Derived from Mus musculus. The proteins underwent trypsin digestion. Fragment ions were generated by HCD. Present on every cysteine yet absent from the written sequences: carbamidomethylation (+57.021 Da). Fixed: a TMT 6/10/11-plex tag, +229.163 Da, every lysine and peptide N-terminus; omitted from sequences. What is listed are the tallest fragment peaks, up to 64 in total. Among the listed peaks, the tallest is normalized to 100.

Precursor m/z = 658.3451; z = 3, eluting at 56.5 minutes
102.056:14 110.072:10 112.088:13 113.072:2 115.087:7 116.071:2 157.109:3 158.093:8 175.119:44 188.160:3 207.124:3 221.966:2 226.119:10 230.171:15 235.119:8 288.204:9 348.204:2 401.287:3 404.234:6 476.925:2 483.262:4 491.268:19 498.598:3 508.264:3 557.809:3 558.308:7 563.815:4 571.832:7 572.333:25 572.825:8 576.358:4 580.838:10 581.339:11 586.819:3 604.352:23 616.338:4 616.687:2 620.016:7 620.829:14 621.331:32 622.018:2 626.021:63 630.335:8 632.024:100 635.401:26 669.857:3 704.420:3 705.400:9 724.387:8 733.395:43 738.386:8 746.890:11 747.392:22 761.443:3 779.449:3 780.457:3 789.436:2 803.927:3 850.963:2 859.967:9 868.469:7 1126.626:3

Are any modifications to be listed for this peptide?
Yes. To report: phosphorylation on S10.

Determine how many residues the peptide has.
15 residues in total.

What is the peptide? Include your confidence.
1) SSSLEPQRGS(+79.97)PHLLR, confident

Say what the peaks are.
175.119 y1 | 733.395 b5 | 635.401 y5 | 604.352 b4 | 491.268 b3 | 230.171 whole tag | 102.056 E immonium | 112.088 R-NH3 immonium | 110.072 H immonium | 705.400 a5 | 288.204 y2 | 158.093 y1-NH3 | 571.832 y10-H3PO4++ | 404.234 b2 | 576.358 a4 | 157.109 y1-H2O | 761.443 y7-H3PO4 | 508.264 y8++ | 401.287 y3 | 704.420 y6-H3PO4 | 557.809 b8++ | 850.963 b14-H3PO4++ | 348.204 internal-PHL

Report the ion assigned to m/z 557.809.
The m/z 557.809 peak is b8++, meaning the first 8 residues (SSSLEPQR), charge 2+.